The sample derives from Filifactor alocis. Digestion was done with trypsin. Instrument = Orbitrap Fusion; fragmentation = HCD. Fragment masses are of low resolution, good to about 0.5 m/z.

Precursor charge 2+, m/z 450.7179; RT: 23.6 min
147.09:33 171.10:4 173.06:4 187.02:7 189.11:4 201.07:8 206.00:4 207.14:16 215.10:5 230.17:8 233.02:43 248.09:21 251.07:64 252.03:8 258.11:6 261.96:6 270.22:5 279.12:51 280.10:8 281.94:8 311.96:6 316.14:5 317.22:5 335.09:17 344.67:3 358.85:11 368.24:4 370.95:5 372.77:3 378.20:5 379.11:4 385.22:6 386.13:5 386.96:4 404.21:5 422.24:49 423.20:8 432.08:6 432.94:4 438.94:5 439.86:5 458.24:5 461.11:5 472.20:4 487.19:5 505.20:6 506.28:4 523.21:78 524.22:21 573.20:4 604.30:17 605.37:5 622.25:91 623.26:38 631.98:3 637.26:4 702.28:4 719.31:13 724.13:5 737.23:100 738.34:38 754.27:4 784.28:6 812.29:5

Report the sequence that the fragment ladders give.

For the precursor at m/z 450.7179 in charge state 2+, the neutral mass is 899.421 Da.

y series, C-terminal end first, starting from the mass of water plus a proton (19.018):
y1 147.09: +128.07 = K/Q
y2 248.09: +101.00 = T
y3 335.09: +87.00 = S
y4 422.24: +87.15 = S
y5 523.21: +100.97 = T
y6 622.25: +99.04 = V
y7 737.23: +114.98 = D
Difference between MH+ and the last y ion: 163.20 = Y

b ladder from the N-terminus, baseline proton = 1.007:
b2 279.12: +278.11 = a mass that would fit D + Y, or F + M, or M + M(+15.99)
b3 378.20: +99.08 = V
b? 754.27: +376.07 = a stretch of undetermined residues
The gap from the last b ion to the whole peptide (MH+, less water) is 128.15, which corresponds to K/Q

Peptide match YDVTSSTK; calc. mass 899.424 Da. The ladders do not distinguish K from Q.

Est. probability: 0.99
Ions assigned: 737.23 y7+, 622.25 y6+, 523.21 y5+, 251.07 a2+, 279.12 b2+, 422.24 y4+, 738.34 y7+ M+1, 623.26 y6+ M+1, 147.09 y1+, 248.09 y2+, 524.22 y5+ M+1, 604.30 y6-H2O+, 335.09 y3+, 719.31 y7-H2O+, 230.17 y2-H2O+, 423.20 y4+ M+1, 505.20 y5-H2O+, 605.37 y6-H2O+ M+1, 404.21 y4-H2O+, 461.11 b4-H2O+, 378.20 b3+, 754.27 b7+